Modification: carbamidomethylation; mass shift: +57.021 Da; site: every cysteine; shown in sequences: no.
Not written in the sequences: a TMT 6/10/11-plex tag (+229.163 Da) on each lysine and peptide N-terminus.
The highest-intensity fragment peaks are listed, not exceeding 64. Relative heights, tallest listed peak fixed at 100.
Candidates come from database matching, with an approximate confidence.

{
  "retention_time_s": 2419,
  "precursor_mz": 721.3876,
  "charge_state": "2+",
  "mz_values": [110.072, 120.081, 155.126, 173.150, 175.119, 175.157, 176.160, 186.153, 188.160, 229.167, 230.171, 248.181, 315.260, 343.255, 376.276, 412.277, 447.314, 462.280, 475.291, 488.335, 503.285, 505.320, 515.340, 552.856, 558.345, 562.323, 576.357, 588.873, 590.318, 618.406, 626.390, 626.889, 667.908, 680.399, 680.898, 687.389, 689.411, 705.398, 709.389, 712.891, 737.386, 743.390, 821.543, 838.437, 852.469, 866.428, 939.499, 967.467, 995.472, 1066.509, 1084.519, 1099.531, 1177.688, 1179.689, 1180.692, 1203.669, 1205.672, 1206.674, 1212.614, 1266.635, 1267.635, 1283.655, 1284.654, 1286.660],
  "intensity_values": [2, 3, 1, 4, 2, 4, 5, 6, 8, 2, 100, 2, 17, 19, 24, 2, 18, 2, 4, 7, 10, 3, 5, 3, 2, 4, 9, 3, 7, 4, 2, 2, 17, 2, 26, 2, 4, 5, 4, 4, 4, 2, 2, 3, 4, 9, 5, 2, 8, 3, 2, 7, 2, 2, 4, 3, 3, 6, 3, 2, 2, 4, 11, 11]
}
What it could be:
#1 ICSFEEAK 90%
Molecular formula: C58[13C]8H106N12[15N]2O19S
Mass error: -5.7 ppm
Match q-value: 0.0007
Taxon: Mus musculus
Order not fixed by the main ion series: none
Peak annotations: 376.276 = y1 +K | 447.314 = y2 +A | 576.357 = y3 +E | 705.398 = y4 +E | 852.469 = y5 +F | 939.499 = y6 +S | 1099.531 = y7 +C | 343.255 = b1 +I | 503.285 = b2 +C | 590.318 = b3 +S | 737.386 = b4 +F | 866.428 = b5 +E | 995.472 = b6 +E | 1066.509 = b7 +A | 558.345 = y3-H2O | 687.389 = y4-H2O | 315.260 = a1 | 475.291 = a2 | 562.323 = a3 | 709.389 = a4 | 838.437 = a5 | 120.081 = immonium F | 230.171 = intact tag

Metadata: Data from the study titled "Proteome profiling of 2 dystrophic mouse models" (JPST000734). This sample is of Mus musculus origin. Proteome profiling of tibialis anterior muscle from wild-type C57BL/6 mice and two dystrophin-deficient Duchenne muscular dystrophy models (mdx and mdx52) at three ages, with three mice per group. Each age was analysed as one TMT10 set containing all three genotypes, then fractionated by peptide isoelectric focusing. Conditions of this sample: strain: C57BL/6 background; material: tibialis anterior muscle; health: mixed: healthy and Duchenne muscular dystrophy models; time: 16 weeks of age; multiplexed genotypes: wild type, mdx, mdx52 (3 mice each); fraction: IEF fraction 55. Enzymatic digestion was performed using trypsin. Precursors were fragmented using HCD; instrument: Q Exactive.